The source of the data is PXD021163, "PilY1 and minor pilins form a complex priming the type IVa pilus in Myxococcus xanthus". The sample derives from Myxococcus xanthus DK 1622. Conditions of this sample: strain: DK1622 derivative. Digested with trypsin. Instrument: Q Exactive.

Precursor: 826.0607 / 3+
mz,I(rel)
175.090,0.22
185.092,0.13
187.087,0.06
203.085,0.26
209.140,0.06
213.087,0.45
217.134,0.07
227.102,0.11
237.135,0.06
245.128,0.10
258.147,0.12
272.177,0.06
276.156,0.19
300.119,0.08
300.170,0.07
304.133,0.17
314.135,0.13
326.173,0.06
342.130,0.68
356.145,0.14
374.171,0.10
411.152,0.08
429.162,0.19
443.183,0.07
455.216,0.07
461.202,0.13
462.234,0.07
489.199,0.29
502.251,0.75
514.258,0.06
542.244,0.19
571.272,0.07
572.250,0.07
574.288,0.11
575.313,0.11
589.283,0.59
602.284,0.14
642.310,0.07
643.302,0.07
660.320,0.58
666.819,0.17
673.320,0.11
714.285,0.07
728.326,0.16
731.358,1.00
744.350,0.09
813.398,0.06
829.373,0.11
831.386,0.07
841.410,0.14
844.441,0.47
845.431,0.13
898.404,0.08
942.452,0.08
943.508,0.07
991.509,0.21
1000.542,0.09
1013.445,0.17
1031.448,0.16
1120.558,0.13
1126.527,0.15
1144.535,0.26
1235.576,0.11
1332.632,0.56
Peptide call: AMTPDSEIWLPDEFLAASPEEK
Chance of being right: 99%
Modifications: none
Chemical formula: C111H166N24O38S
Calculated monoisotopic mass: 2475.1516 Da
Share of listed intensity explained: 81%
Bond coverage: 13 of 21
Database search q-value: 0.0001
Protein's organism: Myxococcus xanthus
Precursor neutral mass: 2475.160 Da
Peak annotations:
  276.156 y2
  502.251 y4
  589.283 y5
  660.320 y6
  731.358 y7
  844.441 y8
  991.509 y9
  1120.558 y10
  1235.576 y11
  1332.632 y12
  666.819 y12++
  203.085 b2
  304.133 b3
  1031.448 b9
  1144.535 b10
  258.147 y2-H2O
  571.272 y5-H2O
  642.310 y6-H2O
  1013.445 b9-H2O
  1126.527 b10-H2O
  175.090 a2
  185.092 int(SP)
  213.087 int(PD)
  227.102 int(PE)
  272.177 int(IW-CO)
  300.119 int(PDS)
  300.170 int(IW)
  314.135 int(TPD)
  326.173 int(LPD)
  342.130 int(PDE)
  356.145 int(PEE)
  429.162 int(PDSE)
  455.216 int(LPDE)
  489.199 int(PDEF)
  542.244 int(PDSEI)
  602.284 int(PDEFL)
  673.320 int(PDEFLA)
  728.326 int(PDSEIW)